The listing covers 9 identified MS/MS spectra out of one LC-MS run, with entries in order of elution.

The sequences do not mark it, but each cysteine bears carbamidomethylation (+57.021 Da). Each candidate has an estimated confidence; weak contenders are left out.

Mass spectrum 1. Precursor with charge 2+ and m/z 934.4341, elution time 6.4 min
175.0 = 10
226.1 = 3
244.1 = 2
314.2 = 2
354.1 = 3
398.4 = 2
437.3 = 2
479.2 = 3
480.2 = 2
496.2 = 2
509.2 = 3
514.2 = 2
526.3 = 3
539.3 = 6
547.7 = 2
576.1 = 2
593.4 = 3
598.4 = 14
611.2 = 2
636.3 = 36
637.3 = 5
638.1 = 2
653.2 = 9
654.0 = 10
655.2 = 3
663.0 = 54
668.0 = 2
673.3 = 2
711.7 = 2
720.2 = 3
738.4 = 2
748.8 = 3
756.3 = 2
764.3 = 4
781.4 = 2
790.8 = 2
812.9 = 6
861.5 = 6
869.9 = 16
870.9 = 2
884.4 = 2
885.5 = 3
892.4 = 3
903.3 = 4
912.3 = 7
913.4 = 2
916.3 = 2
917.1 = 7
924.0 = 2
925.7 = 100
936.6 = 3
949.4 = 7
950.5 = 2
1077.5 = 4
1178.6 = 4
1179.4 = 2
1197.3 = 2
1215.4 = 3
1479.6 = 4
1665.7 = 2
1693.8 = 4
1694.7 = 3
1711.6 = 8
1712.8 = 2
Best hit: ENQGDETQGQQPPQRR (0.99)
Protein: Y-box-binding protein 1 (YBX1, P67809) | Residues: 265-280
Fragment matches: 175.0 = y1 +R, 653.2 = y5, 781.4 = y6 +Q, 547.7 = y9 2+ +QGQ, 598.4 = y10 2+ +T, 663.0 = y11 2+ +E, 720.2 = y12 2+ +D, 748.8 = y13 2+ +G, 812.9 = y14 2+ +Q, 869.9 = y15 2+ +N, 244.1 = b2 +EN, 673.3 = b6, 1215.4 = b11, 1693.8 = b15, 314.2 = y2-NH3, 539.3 = y4-NH3, 636.3 = y5-NH3, 764.3 = y6-NH3, 892.4 = y7-NH3, 949.4 = y8-NH3, 1077.5 = y9-NH3, 1178.6 = y10-NH3, 654.0 = y11-H2O 2+, 1479.6 = y13-NH3, 226.1 = b2-H2O, 354.1 = b3-H2O, 526.3 = b5-H2O, 756.3 = b7-H2O, 925.7 = precursor-H2O 2+, 637.3 = y5-NH3 13C, 950.5 = y8-NH3 13C, 1694.7 = b15 13C

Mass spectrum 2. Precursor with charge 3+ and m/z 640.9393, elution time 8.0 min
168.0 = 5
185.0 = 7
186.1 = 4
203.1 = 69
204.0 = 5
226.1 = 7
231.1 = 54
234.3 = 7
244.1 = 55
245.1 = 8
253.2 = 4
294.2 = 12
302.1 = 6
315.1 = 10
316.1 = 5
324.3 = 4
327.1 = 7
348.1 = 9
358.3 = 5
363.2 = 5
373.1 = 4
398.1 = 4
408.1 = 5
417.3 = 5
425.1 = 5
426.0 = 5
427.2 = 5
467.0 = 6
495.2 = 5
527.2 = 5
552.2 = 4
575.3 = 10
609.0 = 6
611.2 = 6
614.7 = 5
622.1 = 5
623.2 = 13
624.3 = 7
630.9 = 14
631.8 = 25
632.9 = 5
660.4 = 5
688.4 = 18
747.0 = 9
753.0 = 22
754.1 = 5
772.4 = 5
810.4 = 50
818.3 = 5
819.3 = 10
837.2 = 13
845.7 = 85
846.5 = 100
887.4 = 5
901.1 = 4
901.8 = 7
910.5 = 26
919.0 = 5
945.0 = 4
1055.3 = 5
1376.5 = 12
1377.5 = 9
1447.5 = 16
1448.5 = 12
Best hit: TEADEDRGQGDSSEEAPK (0.99)
Protein: Sushi domain-containing protein 5 (SUSD5, O60279) | Residues: 229-246
Fragment matches: 244.1 = y2 +PK, 315.1 = y3 +A, 660.4 = y6 +SEE, 747.0 = y7 +S, 630.9 = y12 2+, 688.4 = y13 2+ +D, 753.0 = y14 2+ +E, 810.4 = y15 2+ +D, 845.7 = y16 2+ +A, 910.5 = y17 2+ +E, 231.1 = b2 +TE, 302.1 = b3 +A, 417.3 = b4 +D, 226.1 = y2-H2O, 203.1 = a2, 837.2 = y16-H2O 2+ or y16-NH3 2+

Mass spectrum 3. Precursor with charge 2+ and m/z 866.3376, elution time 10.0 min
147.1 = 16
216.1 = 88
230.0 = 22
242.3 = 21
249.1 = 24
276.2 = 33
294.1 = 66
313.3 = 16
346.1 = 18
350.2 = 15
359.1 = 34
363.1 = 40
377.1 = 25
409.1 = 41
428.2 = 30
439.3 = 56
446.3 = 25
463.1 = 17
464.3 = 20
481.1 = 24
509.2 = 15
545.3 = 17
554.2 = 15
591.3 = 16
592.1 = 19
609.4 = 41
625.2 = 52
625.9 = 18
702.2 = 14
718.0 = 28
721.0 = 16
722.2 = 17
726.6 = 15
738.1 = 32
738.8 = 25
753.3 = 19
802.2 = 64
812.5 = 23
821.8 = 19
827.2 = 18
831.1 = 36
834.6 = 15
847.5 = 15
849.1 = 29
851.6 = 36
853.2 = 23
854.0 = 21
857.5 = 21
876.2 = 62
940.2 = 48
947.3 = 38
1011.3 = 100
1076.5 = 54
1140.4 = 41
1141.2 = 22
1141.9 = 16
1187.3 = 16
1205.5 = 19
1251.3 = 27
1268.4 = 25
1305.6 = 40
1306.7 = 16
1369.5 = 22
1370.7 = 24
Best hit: SQM[Oxidation]TQEASDEAEDM[Oxidation]K (0.99)
Protein: Ankycorbin (RAI14, Q9P0K7) | Residues: 617-631
Fragment matches: 147.1 = y1 +K, 294.1 = y2 +M[Oxidation], 409.1 = y3 +D, 609.4 = y5 +AE, 738.1 = y6 +E, 853.2 = y7 +D, 940.2 = y8 +S, 1011.3 = y9 +A, 1140.4 = y10 +E, 1268.4 = y11 +Q, 1369.5 = y12 +T, 216.1 = b2 +SQ, 363.1 = b3 +M[Oxidation], 592.1 = b5 +TQ, 276.2 = y2-H2O, 591.3 = y5-H2O, 625.9 = y11-H2O 2+, 346.1 = b3-NH3, 446.3 = b4-H2O, 857.5 = precursor-H2O 2+

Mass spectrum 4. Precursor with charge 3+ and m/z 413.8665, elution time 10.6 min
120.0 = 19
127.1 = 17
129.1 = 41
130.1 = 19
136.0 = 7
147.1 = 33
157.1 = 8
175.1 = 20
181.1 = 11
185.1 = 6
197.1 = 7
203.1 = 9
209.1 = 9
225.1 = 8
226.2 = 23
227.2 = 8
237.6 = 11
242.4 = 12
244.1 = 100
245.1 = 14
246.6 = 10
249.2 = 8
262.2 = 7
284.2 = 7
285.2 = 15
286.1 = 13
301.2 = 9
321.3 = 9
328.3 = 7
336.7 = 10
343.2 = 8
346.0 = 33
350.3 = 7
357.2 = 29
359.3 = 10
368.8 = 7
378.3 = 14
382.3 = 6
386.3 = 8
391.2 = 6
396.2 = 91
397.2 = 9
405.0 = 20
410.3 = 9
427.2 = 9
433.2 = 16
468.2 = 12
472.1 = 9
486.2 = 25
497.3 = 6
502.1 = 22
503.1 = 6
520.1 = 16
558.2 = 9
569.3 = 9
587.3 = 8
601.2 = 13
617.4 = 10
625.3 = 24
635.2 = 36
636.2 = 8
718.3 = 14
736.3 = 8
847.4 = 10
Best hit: EPHSSDTELPK (0.99)
Protein: Heat shock 70 kDa protein 13 (HSPA13, P48723) | Residues: 320-330
Fragment matches: 147.1 = y1 +K, 244.1 = y2 +P, 357.2 = y3 +L, 486.2 = y4 +E, 587.3 = y5 +T, 129.1 = y1-H2O, 468.2 = y4-H2O, 386.3 = y7-H2O 2+, 209.1 = b2-H2O, 346.0 = b3-H2O, 635.2 = b6-H2O, 368.8 = b7-H2O 2+, 226.2 = b4 2+ or y2-H2O, 433.2 = b4-H2O or b8-H2O 2+, 636.2 = b6-H2O 13C

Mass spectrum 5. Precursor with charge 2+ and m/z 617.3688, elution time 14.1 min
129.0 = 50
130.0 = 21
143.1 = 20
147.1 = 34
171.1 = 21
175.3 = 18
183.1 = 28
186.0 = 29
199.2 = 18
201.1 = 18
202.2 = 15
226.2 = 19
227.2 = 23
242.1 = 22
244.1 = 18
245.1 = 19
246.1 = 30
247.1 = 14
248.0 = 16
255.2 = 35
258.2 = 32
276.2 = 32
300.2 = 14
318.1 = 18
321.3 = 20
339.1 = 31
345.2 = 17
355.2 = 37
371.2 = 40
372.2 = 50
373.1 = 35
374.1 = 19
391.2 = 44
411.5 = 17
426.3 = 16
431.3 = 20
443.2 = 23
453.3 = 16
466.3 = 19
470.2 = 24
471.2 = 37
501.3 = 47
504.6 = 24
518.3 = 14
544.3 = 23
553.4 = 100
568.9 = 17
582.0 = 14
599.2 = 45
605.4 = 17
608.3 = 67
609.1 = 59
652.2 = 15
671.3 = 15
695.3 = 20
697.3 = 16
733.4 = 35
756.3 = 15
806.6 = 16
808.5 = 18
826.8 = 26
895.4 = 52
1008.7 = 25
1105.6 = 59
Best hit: KPISLGHPGSLK (0.99)
Protein: Neuron navigator 1 (NAV1, Q8NEY1) | Residues: 519-530
Fragment matches: 147.1 = y1 +K, 501.3 = y5, 695.3 = y7 +GH, 808.5 = y8 +L, 895.4 = y9 +S, 1008.7 = y10 +I, 1105.6 = y11 +P, 553.4 = y11 2+, 226.2 = b2 +KP, 339.1 = b3 +I, 426.3 = b4 +S, 733.4 = b7 +LGH, 129.0 = y1-H2O, 242.1 = y2-H2O, 321.3 = b3-H2O, 544.3 = b11 2+ or y11-H2O 2+, 608.3 = precursor-H2O 2+

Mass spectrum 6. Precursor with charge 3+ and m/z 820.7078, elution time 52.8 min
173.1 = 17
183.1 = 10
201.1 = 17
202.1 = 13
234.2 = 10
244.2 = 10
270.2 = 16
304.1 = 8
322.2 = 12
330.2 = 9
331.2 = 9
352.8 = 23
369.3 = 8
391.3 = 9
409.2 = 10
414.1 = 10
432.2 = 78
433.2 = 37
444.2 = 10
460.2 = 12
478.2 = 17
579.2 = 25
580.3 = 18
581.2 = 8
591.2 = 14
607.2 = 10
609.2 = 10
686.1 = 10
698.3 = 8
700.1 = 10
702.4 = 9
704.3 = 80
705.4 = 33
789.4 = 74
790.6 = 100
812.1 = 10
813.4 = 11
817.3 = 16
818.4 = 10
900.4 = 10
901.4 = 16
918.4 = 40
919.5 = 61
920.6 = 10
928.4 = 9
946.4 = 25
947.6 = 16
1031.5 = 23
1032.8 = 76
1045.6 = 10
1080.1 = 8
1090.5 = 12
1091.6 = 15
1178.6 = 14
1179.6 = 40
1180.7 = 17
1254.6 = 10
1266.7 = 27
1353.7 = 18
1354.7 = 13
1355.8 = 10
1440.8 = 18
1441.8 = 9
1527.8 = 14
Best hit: SNTGPNGHPDMCFVELPGVEFR (0.90)
Protein: Transcription factor E2F8 (E2F8, A0AVK6) | Residues: 233-254
Fragment matches: 322.2 = y2 +FR, 607.2 = y5 +GVE, 704.3 = y6 +P, 352.8 = y6 2+, 817.3 = y7 +L, 409.2 = y7 2+, 946.4 = y8 +E, 1045.6 = y9 +V, 928.4 = y8-H2O, 813.4 = b15-H2O 2+, 918.4 = b17-H2O 2+, 304.1 = y2-H2O or y5 2+, 705.4 = y6 13C, 818.4 = y7 13C

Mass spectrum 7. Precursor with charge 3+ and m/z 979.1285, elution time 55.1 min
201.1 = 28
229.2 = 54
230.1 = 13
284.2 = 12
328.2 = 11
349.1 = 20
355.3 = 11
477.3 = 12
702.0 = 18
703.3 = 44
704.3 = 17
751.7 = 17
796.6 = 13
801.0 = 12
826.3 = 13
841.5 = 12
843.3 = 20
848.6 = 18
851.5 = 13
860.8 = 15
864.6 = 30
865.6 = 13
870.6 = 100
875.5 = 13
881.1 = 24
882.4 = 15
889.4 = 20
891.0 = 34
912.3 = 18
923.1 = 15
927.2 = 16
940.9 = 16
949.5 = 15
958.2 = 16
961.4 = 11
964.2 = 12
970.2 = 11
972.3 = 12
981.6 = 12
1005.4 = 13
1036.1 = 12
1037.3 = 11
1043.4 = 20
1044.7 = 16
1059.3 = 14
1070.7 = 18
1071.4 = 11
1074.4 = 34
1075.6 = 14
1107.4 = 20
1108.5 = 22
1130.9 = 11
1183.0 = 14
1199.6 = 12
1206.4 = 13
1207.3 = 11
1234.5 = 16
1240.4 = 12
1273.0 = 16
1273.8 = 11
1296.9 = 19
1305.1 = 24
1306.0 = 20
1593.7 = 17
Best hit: DLVPNHLSYYLYNHVAM[Oxidation]WPEQSDK (0.99)
Protein: Leucine--tRNA ligase, cytoplasmic (LARS1, Q9P2J5) | Residues: 676-699
Fragment matches: 349.1 = y3 +SDK, 477.3 = y4 +Q, 703.3 = y6 +PE, 889.4 = y7 +W, 1107.4 = y9 +AM[Oxidation], 1074.4 = y17 2+, 1130.9 = y18 2+ +L, 229.2 = b2 +DL, 328.2 = b3 +V, 201.1 = a2, 1108.5 = b18-NH3 2+ or b18-H2O 2+, 704.3 = y6 13C

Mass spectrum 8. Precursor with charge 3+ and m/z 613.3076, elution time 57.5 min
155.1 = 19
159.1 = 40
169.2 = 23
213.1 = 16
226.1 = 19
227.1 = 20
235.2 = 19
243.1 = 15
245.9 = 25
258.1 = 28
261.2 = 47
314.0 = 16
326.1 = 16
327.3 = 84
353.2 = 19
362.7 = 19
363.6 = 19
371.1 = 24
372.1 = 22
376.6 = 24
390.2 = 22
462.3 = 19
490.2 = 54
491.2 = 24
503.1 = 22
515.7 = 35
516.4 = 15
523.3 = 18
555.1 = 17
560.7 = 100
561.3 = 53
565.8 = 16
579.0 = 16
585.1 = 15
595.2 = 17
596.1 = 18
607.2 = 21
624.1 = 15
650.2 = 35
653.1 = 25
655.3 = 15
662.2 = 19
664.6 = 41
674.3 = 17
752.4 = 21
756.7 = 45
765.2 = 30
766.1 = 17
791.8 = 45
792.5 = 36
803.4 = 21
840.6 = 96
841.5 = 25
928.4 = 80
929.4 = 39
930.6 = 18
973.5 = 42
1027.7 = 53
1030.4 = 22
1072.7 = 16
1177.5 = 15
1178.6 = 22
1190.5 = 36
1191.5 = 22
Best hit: ASPALAHYVYDFLENK (0.99)
Protein: Sorting nexin-13 (SNX13, Q9Y5W8) | Residues: 672-687
Fragment matches: 261.2 = y2 +NK, 390.2 = y3 +E, 503.1 = y4 +L, 650.2 = y5 +F, 765.2 = y6 +D, 928.4 = y7 +Y, 1027.7 = y8 +V, 1190.5 = y9 +Y, 596.1 = y9 2+, 664.6 = y10 2+ +H, 756.7 = y12 2+ +LA, 791.8 = y13 2+ +A, 840.6 = y14 2+ +P, 560.7 = y14 3+, 159.1 = b2 +AS, 327.3 = b4 +PA, 766.1 = y6 13C, 929.4 = y7 13C, 1191.5 = y9 13C

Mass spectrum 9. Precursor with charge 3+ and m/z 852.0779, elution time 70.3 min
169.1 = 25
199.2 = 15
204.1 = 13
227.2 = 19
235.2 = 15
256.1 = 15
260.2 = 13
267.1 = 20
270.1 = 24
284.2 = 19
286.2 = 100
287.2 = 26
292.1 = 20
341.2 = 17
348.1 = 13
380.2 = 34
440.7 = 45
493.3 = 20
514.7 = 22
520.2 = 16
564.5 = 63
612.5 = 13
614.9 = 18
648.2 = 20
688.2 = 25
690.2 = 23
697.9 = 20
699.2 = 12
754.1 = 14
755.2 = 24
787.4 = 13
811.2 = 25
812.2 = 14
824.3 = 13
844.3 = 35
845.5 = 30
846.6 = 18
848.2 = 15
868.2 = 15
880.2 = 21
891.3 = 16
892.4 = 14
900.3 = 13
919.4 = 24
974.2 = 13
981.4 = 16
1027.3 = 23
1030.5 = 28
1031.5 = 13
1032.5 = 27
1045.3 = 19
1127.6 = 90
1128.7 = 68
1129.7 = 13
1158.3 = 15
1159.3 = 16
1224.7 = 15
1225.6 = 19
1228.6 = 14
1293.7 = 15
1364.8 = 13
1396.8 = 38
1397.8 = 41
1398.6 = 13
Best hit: MCLDQYSM[Oxidation]LPATPWGVWEIIK (0.99)
Protein: Bifunctional methylenetetrahydrofolate dehydrogenase/cyclohydrolase, mitochondrial (MTHFD2, P13995) | Residues: 165-185
Fragment matches: 260.2 = y2 +IK, 688.2 = y5 +WEI, 787.4 = y6 +V, 844.3 = y7 +G, 1030.5 = y8 +W, 1127.6 = y9 +P, 564.5 = y9 2+, 1228.6 = y10 +T, 614.9 = y10 2+, 1396.8 = y12 +PA, 699.2 = y12 2+, 755.2 = y13 2+ +L, 292.1 = b2 +MC, 520.2 = b4 +LD, 648.2 = b5 +Q, 811.2 = b6 +Y, 1045.3 = b8 +SM[Oxidation], 1158.3 = b9 +L, 880.2 = b7-H2O, 1027.3 = b8-H2O or b17 2+, 812.2 = b6 13C, 1031.5 = y8 13C, 1128.7 = y9 13C, 1397.8 = y12 13C

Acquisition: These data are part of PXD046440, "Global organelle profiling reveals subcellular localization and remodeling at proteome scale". Species listed for the study: Homo sapiens and Human coronavirus OC43. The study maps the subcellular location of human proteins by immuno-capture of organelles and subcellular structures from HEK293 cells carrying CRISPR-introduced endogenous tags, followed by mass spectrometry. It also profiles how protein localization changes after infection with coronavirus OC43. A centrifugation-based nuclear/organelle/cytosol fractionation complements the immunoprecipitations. Experimental condition: strain: HEK293; material: cells. Proteins were digested with trypsin. The instrument in this experiment was Orbitrap Fusion Lumos; ions were fragmented by HCD. Expect fragment mass errors of up to 0.5 m/z.